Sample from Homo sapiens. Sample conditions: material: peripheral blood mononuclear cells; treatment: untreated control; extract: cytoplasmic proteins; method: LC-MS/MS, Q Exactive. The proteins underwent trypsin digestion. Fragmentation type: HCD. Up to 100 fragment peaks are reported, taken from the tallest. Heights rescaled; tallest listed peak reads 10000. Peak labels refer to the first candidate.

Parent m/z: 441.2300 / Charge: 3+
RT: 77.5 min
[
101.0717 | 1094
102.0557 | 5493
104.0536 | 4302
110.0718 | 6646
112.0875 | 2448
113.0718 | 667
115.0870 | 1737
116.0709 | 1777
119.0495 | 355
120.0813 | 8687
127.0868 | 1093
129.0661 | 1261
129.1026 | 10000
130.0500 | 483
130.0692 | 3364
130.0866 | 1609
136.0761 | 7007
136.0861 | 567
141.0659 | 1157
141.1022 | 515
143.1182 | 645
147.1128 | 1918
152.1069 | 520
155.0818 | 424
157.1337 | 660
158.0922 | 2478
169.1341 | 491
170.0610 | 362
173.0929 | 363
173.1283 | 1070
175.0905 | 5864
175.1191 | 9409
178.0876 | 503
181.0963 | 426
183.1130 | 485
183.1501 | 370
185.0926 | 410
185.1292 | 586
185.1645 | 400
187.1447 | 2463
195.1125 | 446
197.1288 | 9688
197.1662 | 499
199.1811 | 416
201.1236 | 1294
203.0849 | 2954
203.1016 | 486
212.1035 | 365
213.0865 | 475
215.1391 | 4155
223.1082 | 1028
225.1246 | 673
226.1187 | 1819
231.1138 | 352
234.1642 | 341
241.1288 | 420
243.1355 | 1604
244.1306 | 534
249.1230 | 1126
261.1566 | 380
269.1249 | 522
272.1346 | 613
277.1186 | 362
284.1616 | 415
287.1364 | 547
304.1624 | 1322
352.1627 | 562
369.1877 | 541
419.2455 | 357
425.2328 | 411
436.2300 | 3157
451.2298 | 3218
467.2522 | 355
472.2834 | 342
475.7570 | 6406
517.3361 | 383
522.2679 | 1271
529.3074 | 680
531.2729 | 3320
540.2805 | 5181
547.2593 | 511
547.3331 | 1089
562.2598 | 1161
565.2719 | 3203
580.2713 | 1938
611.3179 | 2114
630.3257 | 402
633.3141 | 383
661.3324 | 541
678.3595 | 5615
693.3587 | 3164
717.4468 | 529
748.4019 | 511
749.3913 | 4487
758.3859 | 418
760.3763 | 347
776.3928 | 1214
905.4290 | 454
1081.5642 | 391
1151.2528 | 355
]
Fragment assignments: y1 +R 175.1191; y2 +E 304.1624; y3 +F 451.2298; y3++ 226.1187; y4 +E 580.2713; y5 +L 693.3587; y6++ +R 425.2328; y7++ +T 475.7570; y8++ +E 540.2805; b2 +EL 243.1355; b7++ 436.2300; y1-NH3 158.0922; y2-NH3 287.1364; y4-H2O 562.2598; y8-H2O++ 531.2729; b2-H2O 225.1246; b5-H2O 611.3179; a1 102.0557; a2 215.1391; imm(R-NH3) 112.0875; imm(F) 120.0813
Candidate sequences:
1) ELETRLEFER (confident)
Modified residues: none
Chemical formula: C57H92N16O20
Mass error: +0.6 ppm
Intensity explained: 39%
Protein: Unconventional myosin-XVIIIa (MYO18A, Q92614)
Position in protein: 1826-1835
Taxon: Homo sapiens